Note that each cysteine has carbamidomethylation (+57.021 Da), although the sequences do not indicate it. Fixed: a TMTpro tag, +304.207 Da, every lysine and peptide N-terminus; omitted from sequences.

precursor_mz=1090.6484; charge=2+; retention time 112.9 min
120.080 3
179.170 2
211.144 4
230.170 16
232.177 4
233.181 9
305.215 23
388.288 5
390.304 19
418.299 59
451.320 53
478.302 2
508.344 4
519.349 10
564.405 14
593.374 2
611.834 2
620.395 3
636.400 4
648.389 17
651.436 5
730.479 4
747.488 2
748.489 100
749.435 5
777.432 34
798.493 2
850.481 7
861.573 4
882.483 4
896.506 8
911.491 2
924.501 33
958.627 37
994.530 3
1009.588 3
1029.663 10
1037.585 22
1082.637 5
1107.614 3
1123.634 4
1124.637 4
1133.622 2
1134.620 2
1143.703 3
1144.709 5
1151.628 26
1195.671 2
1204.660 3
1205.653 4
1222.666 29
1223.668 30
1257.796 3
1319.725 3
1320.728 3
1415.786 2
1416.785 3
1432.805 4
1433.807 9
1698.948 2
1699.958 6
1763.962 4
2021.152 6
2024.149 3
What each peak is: 451.32 y1 +K | 564.41 y2 +I | 651.44 y3 +S | 748.49 y4 +P | 861.57 y5 +L | 958.63 y6 +P | 1029.66 y7 +A | 1143.70 y8 +N | 418.30 b1 +L | 519.35 b2 +T | 648.39 b3 +E | 777.43 b4 +E | 924.50 b5 +F | 1037.59 b6 +L | 1151.63 b7 +N | 1222.67 b8 +A | 1319.73 b9 +P | 1432.81 b10 +L | 730.48 y4-H2O | 1133.62 b7-H2O | 1204.66 b8-H2O | 1415.79 b10-NH3 | 390.30 a1 | 620.40 a3 | 749.44 a4 | 896.51 a5 | 1009.59 a6 | 1123.63 a7 | 211.14 int PL | 120.08 imm(F) | 305.22 intact tag | 1124.64 a7 isotope | 1134.62 b7-H2O isotope | 1144.71 y8 isotope | 1205.65 b8-H2O isotope | 1223.67 b8 isotope | 1320.73 b9 isotope | 1416.79 b10-NH3 isotope
Putative IDs:
1. LTEEFLNAPLPSIK (99%)
Mods: only the fixed ones; Monoisotopic mass: 2179.2750 Da; Precursor mass error: +3.3 ppm; Bonds covered: 13 of 13; Observed mass: 2179.282 Da; Residues the ladder does not order: none

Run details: Sample details: organism: Homo sapiens; influenza A virus; strain: A549; material: cells; fraction: F13. Enzymatic digestion was performed using trypsin. The peptide ions were fragmented by HCD.